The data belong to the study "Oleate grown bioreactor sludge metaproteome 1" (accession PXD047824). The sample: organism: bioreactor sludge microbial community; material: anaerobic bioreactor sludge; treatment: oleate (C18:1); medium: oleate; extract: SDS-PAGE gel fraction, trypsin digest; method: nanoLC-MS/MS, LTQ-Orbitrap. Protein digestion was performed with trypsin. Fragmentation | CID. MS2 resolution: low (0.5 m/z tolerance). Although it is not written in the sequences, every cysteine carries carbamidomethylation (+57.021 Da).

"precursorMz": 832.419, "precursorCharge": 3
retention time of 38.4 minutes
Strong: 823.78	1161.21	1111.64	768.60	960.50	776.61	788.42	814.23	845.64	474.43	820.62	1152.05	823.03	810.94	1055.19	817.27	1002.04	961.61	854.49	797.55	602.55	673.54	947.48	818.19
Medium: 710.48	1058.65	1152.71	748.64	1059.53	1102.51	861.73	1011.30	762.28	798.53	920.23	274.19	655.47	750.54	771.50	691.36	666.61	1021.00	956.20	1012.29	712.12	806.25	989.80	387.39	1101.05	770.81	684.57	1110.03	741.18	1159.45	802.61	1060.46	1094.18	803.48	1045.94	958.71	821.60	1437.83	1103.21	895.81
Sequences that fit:
- IYQIDDLVGM[Oxidation]TTAGGVGDAQSLVR	99%
Calculated monoisotopic mass: 2494.2374 Da
Matched intensity: 49%
Bond coverage: 15 of 23
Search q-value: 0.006
Neutral mass: 2494.235 Da
Order not fixed by the main ion series: I1-Y2, Q3-I4, D5-L7, G9-M10, T11-A13
Peaks accounted for: 274.19: y2, 387.39: y3, 474.43: y4, 602.55: y5, 655.47: y6-H2O, 666.61: y14 2+, 673.54: y6, 710.48: b13-H2O 2+, 768.60: y16 2+, 771.50: y7-NH3, 776.61: b15 2+, 788.42: y7, 845.64: y8, 854.49: b17 2+, 861.73: b7, 947.48: b19 2+, 960.50: b8, 961.61: b8 13C, 989.80: y20 2+, 1045.94: y21 2+ or b21-H2O 2+, 1055.19: b21 2+, 1058.65: y11, 1110.03: y22 2+, 1111.64: b22 2+, 1161.21: b23 2+, 1437.83: b13